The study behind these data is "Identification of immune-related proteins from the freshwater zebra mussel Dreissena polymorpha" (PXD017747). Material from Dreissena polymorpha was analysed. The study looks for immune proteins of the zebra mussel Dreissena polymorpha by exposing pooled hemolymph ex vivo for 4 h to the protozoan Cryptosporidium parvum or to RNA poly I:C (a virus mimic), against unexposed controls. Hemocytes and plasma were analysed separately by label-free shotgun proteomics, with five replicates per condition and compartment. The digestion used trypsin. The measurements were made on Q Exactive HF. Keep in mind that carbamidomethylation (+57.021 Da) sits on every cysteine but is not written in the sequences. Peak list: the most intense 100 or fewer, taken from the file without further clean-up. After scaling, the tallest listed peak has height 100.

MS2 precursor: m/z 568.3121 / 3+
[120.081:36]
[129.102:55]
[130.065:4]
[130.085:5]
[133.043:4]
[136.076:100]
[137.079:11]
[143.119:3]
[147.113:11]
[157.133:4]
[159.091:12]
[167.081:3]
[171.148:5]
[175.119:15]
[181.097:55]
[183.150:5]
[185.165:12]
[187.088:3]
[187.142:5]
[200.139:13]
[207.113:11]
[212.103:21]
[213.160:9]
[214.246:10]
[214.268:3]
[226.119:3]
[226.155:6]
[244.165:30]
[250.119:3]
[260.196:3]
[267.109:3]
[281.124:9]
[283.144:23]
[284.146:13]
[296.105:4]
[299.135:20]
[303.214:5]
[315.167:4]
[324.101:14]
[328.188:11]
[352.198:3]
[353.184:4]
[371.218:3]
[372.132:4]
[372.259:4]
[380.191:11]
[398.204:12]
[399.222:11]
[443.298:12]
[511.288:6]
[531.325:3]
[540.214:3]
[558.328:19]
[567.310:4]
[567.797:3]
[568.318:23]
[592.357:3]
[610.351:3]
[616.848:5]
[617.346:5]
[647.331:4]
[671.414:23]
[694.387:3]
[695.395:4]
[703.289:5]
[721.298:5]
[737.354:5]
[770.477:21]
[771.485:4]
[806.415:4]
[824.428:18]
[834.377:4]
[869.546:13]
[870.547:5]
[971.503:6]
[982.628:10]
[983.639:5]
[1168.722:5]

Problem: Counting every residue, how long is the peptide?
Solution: 15 amino acid residues.

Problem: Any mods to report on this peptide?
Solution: No, none to report.

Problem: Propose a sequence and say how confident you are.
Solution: YCPNSVLVVIDAKPK
Assignment confidence: confident, 99%

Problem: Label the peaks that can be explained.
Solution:
y1-H2O 129.102
y1-NH3 130.085
imm. C(cam) 133.043
imm. Y 136.076
imm. Y isotope 137.079
y1 147.113
y2-H2O 226.155
y2 244.165
internal PNS-H2O 281.124
a2 296.105
internal PNS 299.135
internal DAK 315.167
b2 324.101
internal VID 328.188
internal CPN 372.132
y3 372.259
internal PNSV 398.204
internal VIDA 399.222
y4 443.298
internal PNSVL 511.288
y5 558.328
y6 671.414
b6-H2O 703.289
b6 721.298
y7 770.477
y7 isotope 771.485
b7 834.377
y8 869.546
y8 isotope 870.547
y9 982.628
y9 isotope 983.639
y11 1168.722

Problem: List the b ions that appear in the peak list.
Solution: b2, b6 and b7.

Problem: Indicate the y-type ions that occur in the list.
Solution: y1, y2, y3, y4, y5, y6, y7, y8, y9 and y11.

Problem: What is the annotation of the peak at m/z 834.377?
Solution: m/z 834.377 corresponds to b7, i.e. the first 7 residues (YCPNSVL), charge 1+.